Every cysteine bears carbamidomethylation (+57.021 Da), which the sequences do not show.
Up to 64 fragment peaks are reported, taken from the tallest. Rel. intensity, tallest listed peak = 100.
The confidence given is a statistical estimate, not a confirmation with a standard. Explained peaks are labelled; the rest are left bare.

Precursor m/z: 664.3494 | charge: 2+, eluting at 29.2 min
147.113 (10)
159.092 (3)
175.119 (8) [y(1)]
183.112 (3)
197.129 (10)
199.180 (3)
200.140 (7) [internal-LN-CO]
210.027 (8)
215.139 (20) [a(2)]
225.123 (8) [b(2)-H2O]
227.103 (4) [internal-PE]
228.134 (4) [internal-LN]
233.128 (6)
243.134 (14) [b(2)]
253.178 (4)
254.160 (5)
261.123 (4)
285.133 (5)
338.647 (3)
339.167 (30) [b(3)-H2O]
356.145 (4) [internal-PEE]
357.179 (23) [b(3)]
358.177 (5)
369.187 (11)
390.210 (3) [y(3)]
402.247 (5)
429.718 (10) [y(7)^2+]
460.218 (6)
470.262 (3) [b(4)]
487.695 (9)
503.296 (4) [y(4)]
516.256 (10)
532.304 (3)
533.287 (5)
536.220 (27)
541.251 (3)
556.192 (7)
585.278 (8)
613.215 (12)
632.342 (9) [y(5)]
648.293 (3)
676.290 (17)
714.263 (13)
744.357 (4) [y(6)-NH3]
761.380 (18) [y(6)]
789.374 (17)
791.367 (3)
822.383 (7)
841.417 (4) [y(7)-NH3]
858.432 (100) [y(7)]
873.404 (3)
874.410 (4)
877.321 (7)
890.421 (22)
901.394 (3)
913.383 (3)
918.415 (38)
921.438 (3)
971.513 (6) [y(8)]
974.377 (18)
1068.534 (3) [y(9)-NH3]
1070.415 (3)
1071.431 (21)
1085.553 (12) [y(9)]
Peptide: ELNLPEEITNR
Certainty: firm
Error: +4.7 ppm; Observed mass: 1326.684 Da; Residues whose order the peaks leave open: E1-L2, T9-N10

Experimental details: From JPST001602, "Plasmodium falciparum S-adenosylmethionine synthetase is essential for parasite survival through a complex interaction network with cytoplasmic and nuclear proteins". Sample conditions: organism: Plasmodium falciparum; strain: NF54; extract: streptavidin pull-down of biotinylated proteins; method: nanoLC-MS/MS Orbitrap Exploris 480 DDA positive mode. Proteins were cut into peptides with trypsin. Precursor fragmentation: HCD.